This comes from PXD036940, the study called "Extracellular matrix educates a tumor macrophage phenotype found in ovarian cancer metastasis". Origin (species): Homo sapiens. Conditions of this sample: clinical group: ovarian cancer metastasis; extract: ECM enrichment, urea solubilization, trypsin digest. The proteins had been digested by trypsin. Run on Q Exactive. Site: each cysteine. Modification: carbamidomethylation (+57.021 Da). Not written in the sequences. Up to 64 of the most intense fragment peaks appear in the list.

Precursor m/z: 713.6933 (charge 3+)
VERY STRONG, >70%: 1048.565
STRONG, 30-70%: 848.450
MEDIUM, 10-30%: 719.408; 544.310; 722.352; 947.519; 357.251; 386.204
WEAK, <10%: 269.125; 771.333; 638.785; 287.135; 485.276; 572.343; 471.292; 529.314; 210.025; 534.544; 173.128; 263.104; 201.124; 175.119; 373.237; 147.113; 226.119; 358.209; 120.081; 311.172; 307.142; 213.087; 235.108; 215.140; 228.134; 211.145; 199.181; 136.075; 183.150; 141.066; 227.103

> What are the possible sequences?
GTQVVGSDM[Oxidation]TVTVEFTNPLK (prob. 99%)

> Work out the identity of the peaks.
120.081 is immonium F, 141.066 is b2-H2O, 147.113 is y1, 173.128 is int(TV-CO), 183.150 is int(PL-CO), 201.124 is int(TV), 211.145 is int(PL), 228.134 is int(QV), 269.125 is b3-H2O, 287.135 is b3, 357.251 is y3, 358.209 is a4, 386.204 is b4, 471.292 is y4, 485.276 is b5, 572.343 is y5, 719.408 is y6, 848.450 is y7, 947.519 is y8, 1048.565 is y9

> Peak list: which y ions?
y1, y3, y4, y5, y6, y7, y8 and y9.